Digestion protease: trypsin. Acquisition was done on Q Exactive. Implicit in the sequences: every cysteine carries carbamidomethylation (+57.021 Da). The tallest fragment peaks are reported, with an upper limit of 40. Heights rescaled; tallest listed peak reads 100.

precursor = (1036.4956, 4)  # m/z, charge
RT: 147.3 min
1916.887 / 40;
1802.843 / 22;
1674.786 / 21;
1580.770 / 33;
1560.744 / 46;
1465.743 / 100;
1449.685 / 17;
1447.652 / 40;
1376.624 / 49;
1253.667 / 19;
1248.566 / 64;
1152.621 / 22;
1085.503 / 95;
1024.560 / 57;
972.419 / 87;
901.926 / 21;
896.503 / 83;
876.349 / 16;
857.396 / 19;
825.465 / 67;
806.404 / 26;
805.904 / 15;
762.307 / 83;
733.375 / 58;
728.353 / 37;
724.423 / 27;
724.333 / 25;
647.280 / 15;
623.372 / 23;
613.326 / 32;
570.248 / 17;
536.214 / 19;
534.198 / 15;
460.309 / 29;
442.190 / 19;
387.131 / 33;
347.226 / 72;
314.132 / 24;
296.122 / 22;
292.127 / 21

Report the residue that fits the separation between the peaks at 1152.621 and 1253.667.
Observed 101.046, residue mass 101.048, matched to threonine (T).

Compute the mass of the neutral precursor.
4141.953 Da, obtained as 4 × (m/z − 1.00728).

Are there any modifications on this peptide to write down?
The answer is no.

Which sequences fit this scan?
DRDLIDEDLYQALNQNPECFLDPDTQQATTYISLK
Confidence: secure, 99%
Other contenders: none close

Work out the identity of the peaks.
y(13) at 1465.743 | b(9) at 1085.503 | b(8) at 972.419 | y(8) at 896.503 | PECFLD internal at 762.307 | y(3) at 347.226 | y(7) at 825.465 | b(10) at 1248.566 | y(13)^2 at 733.375 | y(9) at 1024.560 | b(11) at 1376.624 | b(13) at 1560.744 | b(16) at 1916.887 | b(12) at 1447.652 | b(6) at 728.353 | y(14) at 1580.770 | PEC internal at 387.131 | b(5) at 613.326 | y(4) at 460.309 | y(6) at 724.423 | b(12)^2 at 724.333 | PDT internal at 314.132 | y(5) at 623.372 | PDT-18 internal at 296.122 | y(10) at 1152.621 | b(15) at 1802.843 | b(15)^2 at 901.926 | YQ internal at 292.127 | b(14) at 1674.786 | CFLD internal at 536.214 | b(7) at 857.396 | y(11) at 1253.667 | PDTQ internal at 442.190 | PDTQQ internal at 570.248 | PECF internal at 534.198 | PECFL internal at 647.280

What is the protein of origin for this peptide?
Desmoplakin b (LOC115591463, A0A671W225), residues 3827 to 3861.

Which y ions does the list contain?
y3, y4, y5, y6, y7, y8, y9, y10, y11, y13 and y14.